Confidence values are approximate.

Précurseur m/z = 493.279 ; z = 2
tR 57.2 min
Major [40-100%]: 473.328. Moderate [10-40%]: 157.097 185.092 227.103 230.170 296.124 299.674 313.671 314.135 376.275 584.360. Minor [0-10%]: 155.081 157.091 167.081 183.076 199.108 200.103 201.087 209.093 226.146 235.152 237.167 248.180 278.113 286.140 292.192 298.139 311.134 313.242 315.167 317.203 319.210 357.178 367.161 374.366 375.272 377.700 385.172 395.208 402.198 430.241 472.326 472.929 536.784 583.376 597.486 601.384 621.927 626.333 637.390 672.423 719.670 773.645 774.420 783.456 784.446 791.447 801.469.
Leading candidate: SPEAQPK(tmt) (secure, 98%)
Modifications: a TMT 6/10/11-plex tag on K7; Chemical formula: C40[13C]4H73N10[15N]O14; Monoisotopic mass: 984.5443 Da; Intensity explained: 80%; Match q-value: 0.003; Taxon: Homo sapiens; Measured neutral mass: 984.543 Da; Stretches of unproven order: S1-P2
Matched peaks: a_2 = 157.10 | b_2-H2O = 167.08 | internal EA-H2O = 183.08 | b_2 = 185.09 | internal PE-CO = 199.11 | internal AQ = 200.10 | internal EA = 201.09 | internal PE-H2O = 209.09 | internal PE = 227.10 | whole tag = 230.17 | a_3 = 286.14 | b_3-H2O = 296.12 | internal PEA = 298.14 | b_3 = 314.14 | a_4 = 357.18 | b_4-H2O = 367.16 | y_1 = 376.28 | b_4 = 385.17 | y_2 = 473.33 | y_3-H2O = 583.38 | y_3-NH3 = 584.36 | y_3 = 601.38 | y_4 = 672.42 | y_5-H2O = 783.46 | y_5-NH3 = 784.45 | y_5 = 801.47

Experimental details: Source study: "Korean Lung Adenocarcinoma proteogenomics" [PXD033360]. Species of origin: Homo sapiens. Sample conditions: material: lung tissue; clinical group: never-smoker lung adenocarcinoma without EGFR or ALK alteration; extract: tryptic peptides, high-pH reversed-phase fraction, global proteome; fraction: 3. Protein cleavage by trypsin. Acquired on Q Exactive with HCD.